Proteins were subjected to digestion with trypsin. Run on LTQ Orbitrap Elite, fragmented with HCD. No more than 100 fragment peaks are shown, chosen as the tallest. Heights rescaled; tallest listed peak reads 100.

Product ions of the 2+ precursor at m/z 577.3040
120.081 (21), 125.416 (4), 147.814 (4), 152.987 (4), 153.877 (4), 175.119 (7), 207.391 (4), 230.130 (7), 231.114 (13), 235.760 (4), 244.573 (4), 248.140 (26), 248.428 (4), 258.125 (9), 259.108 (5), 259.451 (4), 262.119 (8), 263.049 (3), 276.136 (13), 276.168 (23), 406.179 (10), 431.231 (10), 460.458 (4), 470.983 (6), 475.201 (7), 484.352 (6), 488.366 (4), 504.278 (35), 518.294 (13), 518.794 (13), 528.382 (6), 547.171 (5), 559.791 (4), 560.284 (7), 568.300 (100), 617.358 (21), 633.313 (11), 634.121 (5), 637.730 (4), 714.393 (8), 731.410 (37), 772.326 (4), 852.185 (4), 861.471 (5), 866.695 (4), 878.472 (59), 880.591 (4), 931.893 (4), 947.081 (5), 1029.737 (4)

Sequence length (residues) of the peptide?
8 residues in total.

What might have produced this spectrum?
QFFNLK(+100.02)TR (confidence 99%)

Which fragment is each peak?
ion	m/z
y1	175.12
y2	276.17
y3	504.28
y4	617.36
y5	731.41
y6	878.47
b2	276.14
y6-17^2	431.23
b2-18	258.13
b2-17	259.11
b3-17	406.18
b5-17	633.31
a2	248.14
parent-18^2	568.30
internal FN	262.12
Imm-F	120.08

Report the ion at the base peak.
m/z 568.300 is identified as parent-18^2, representing the whole peptide after loss of water.

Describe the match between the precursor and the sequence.
+0.6 ppm, based on a calculated m/z of 577.3037.